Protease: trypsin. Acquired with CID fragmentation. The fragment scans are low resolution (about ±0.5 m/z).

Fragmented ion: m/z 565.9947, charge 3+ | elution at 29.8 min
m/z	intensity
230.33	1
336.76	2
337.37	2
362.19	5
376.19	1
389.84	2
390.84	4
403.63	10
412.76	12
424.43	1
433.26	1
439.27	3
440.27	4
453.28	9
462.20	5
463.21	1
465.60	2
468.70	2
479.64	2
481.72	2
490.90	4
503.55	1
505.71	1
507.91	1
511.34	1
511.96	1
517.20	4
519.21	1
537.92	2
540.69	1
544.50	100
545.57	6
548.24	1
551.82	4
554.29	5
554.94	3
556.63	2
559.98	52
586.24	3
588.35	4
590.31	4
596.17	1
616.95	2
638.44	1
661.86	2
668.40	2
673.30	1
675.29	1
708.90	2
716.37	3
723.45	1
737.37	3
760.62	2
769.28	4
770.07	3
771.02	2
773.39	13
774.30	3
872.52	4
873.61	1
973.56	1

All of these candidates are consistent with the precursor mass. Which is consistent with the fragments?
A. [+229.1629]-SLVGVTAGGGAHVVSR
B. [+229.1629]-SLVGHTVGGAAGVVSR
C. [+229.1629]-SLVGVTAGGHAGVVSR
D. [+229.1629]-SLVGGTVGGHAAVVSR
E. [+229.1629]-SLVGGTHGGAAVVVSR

B.

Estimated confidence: 99%
Assignments: 517.20 y5+ | 588.35 y6+ | 716.37 y8+ | 773.39 y9+ | 872.52 y10+ | 586.24 b4+ | 362.19 b5++ | 412.76 b6++ | 462.20 b7++ | 490.90 b8++ | 554.94 b10++ | 590.31 b11++ | 668.40 b13++ | 403.63 b6-H2O++ | 453.28 b7-H2O++ | 481.72 b8-H2O++ | 559.98 precursor-H2O+++ | 774.30 y9+ M+1 | 873.61 y10+ M+1